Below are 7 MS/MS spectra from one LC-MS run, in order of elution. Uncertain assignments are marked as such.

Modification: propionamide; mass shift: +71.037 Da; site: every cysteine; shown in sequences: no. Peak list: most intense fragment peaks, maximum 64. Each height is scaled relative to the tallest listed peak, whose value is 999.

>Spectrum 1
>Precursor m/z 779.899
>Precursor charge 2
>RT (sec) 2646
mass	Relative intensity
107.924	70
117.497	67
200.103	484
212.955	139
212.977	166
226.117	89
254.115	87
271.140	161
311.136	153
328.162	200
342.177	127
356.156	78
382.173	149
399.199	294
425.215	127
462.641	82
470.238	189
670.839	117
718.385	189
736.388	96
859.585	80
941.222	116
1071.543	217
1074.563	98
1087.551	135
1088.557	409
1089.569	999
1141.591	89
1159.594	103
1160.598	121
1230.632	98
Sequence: unassigned

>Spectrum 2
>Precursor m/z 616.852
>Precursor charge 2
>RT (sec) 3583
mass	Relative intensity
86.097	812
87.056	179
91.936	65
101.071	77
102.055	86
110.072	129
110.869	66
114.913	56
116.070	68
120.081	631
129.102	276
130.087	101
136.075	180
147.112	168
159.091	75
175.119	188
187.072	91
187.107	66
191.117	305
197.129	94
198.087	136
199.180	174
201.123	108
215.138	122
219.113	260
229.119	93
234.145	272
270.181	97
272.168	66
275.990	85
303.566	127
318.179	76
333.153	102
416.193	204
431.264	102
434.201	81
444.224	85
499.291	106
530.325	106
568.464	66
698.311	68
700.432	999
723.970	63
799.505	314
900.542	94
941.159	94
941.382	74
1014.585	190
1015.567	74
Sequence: FANTVGLVIE[Methyl]R [90%]
Calculated mass: 1231.6925 Da; Bonds covered: 8 of 10; Source protein: 3-hydroxyanthranilate 3,4-dioxygenase (HAAO, Q0VCA8)
Assignments:
86.10  Imm-L/I
87.06  Imm-N
120.08  Imm-F
175.12  y1+
191.12  a2+
201.12  int(TV)
219.11  b2+
270.18  int(VGL)
318.18  y2+
333.15  b3+
416.19  b4-H2O+
431.26  y3+
434.20  b4+
499.29  y9-NH3++
530.33  y4+
700.43  y6+
799.51  y7+
900.54  y8+
1014.59  y9+

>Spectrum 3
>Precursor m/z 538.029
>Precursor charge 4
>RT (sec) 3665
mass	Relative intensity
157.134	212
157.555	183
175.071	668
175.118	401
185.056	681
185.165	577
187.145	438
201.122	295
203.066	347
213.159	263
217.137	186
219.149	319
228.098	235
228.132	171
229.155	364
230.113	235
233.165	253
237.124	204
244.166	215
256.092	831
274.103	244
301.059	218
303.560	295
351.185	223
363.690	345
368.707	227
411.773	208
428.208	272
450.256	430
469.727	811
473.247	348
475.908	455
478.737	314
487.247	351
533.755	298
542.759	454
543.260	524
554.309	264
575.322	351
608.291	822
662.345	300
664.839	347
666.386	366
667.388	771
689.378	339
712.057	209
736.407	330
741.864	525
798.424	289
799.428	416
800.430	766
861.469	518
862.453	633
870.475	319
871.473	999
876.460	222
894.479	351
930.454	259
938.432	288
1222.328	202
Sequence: RGHVFEETQVAGTPM[Oxidation]FVVK picked at isotope +1 [85%]
Calculated mass: 2147.0834 Da; Bonds covered: 8 of 18; Source protein: Elongation factor 2 (EEF2, Q3SYU2)
Assignments:
229.16  y2-NH3+
230.11  int(AGT)
351.19  b3+
363.69  b6++
368.71  y6++
428.21  b7++
450.26  b4+
469.73  b8-H2O++
478.74  b8++
533.76  b9-H2O++
542.76  b9++
543.26  b9++ iso1
736.41  y6+
876.46  y8-H2O+
894.48  y8+
938.43  b8-H2O+

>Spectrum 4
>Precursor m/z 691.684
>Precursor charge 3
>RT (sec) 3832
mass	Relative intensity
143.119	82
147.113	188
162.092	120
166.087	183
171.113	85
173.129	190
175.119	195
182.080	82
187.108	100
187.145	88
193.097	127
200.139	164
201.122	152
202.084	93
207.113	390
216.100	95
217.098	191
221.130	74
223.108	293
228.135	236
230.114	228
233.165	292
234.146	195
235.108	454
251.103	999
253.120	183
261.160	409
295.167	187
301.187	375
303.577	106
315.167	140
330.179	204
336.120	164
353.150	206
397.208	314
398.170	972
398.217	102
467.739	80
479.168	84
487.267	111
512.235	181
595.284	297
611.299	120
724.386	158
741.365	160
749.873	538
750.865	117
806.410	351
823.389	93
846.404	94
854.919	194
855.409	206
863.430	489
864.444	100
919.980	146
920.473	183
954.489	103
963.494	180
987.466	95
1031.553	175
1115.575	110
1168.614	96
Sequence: FSLNLN[Deamidated]TNHGHILVDYSK [50%] or FSLNLNTN[Deamidated]HGHILVDYSK [45%]
The peaks do not settle the modification site.
Source protein: Glucose-6-phosphate isomerase (GPI, Q3ZBD7)
Assignments, taking the likeliest candidate:
147.11  y1+
207.11  a2+
217.10  b2-H2O+
234.15  y2+
235.11  b2+
315.17  int(SLN)
330.18  b3-H2O+
397.21  y3+
512.24  y4+
611.30  y5+
724.39  y6+
741.37  y13-NH3++
749.87  y13++
806.41  y14++
854.92  y15-NH3++
863.43  y15++
919.98  y16++
954.49  y17-H2O++
963.49  y17++
1031.55  y9+
1168.61  y10+

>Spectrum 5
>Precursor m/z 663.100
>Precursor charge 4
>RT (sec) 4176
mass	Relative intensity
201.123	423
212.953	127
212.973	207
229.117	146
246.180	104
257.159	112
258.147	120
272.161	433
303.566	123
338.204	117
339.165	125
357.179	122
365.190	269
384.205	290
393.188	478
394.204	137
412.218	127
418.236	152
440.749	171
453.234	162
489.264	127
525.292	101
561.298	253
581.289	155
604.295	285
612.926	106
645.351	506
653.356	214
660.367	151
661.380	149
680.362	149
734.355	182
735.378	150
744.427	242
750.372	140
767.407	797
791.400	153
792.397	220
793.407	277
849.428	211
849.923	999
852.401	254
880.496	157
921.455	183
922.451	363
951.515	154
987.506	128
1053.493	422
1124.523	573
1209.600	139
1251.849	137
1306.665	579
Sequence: KPADLQNLAPGTHPPFITFN[Deamidated]NEVK [85%] or KPADLQNLAPGTHPPFITFNN[Deamidated]EVK [5%]
The peaks do not settle the modification site.
Calculated mass: 2648.3599 Da; Bonds covered: 11 of 23; Source protein: Chloride intracellular channel protein 4 (CLIC4, Q9XSA7)
Assignments, taking the likeliest candidate:
246.18  y2+
357.18  int(DLQ)
384.21  b7++
393.19  int(PGTH)
394.20  b4-H2O+
412.22  b4+
440.75  b8++
489.26  y4+
604.30  y5+
653.36  b6+
750.37  b7-NH3+
767.41  b7+
792.40  y14-H2O++
849.92  y15++
852.40  y7+
880.50  b8+
951.52  b9+
1209.60  y10+
1306.67  y11+

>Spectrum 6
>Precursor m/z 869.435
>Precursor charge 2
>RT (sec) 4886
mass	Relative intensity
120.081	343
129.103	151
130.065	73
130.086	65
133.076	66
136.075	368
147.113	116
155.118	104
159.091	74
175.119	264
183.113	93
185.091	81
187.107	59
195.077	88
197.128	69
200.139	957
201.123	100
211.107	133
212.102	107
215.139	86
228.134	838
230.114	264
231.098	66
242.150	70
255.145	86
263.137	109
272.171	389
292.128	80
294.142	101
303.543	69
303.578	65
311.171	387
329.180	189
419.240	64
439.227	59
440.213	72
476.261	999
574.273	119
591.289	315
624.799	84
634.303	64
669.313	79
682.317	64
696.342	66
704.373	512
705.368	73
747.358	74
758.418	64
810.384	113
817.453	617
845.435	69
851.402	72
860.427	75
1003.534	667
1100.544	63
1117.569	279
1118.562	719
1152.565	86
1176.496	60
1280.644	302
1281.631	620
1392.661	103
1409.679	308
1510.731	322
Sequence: NLTQYN[Deamidated]WLLDGFPR [98%]
Calculated mass: 1736.8522 Da; Bonds covered: 12 of 13; Source protein: GTP:AMP phosphotransferase AK3, mitochondrial (AK3, P08760)
Assignments:
120.08  Imm-F
136.08  Imm-Y
159.09  Imm-W
175.12  y1+
197.13  int(LT-H2O)
200.14  a2+
211.11  b2-NH3+
212.10  int(TQ-H2O)
215.14  int(LT)
228.13  b2+
230.11  int(TQ)
255.15  y2-NH3+
272.17  y2+
292.13  int(QY)
311.17  b3-H2O+
329.18  b3+
419.24  y3+
439.23  b4-H2O+
440.21  b4-NH3+
476.26  y4+
591.29  y5+
696.34  y11-H2O++
704.37  y6+
747.36  y12-NH3++
817.45  y7+
860.43  precursor-H2O++
1003.53  y8+
1100.54  y9-H2O+
1118.56  y9+
1281.63  y10+
1392.66  y11-NH3+
1409.68  y11+
1510.73  y12+

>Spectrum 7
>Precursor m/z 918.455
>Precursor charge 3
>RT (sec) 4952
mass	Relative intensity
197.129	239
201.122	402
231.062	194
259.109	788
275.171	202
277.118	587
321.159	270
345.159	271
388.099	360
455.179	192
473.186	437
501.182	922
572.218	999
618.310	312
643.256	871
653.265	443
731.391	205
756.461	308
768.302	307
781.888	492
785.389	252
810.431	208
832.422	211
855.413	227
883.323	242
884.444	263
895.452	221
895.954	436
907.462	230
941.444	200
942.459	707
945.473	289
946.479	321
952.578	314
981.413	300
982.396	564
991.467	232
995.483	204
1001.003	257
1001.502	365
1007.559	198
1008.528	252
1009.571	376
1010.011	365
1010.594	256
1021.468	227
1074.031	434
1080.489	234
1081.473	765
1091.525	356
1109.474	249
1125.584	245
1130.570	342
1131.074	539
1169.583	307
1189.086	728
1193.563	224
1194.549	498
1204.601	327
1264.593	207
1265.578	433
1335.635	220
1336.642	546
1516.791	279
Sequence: LGCFLEQVLDSGLVTDGTLGSDERR picked at isotope +2 [50%] or LGCFLEQ[Deamidated]VLDSGLVTDGTLGSDERR picked at isotope +1 [35%]
The 1 Da shift has two readings: isotope or deamidation.
Source protein: D-2-hydroxyglutarate dehydrogenase, mitochondrial (D2HGDH, Q1JPD3)
Assignments, taking the likeliest candidate:
345.16  b3+
781.89  y15++
832.42  y7+
895.95  y17++
945.47  y18++
1001.00  y19-NH3++
1001.50  y19-NH3++ iso1
1074.03  y20++
1130.57  y21++
1131.07  y21++ iso1

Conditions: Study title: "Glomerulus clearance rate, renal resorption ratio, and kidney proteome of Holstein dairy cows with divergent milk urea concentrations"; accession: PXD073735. Derived from Bos taurus. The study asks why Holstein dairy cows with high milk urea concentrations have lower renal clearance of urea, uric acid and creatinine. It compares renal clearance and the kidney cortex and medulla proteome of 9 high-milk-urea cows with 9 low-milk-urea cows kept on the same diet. Sample conditions: strain: German Holstein; material: kidney cortex and medulla; medium: total mixed ration, 15% crude protein. Protease for the digest: trypsin. The instrument in this experiment was Q Exactive HF.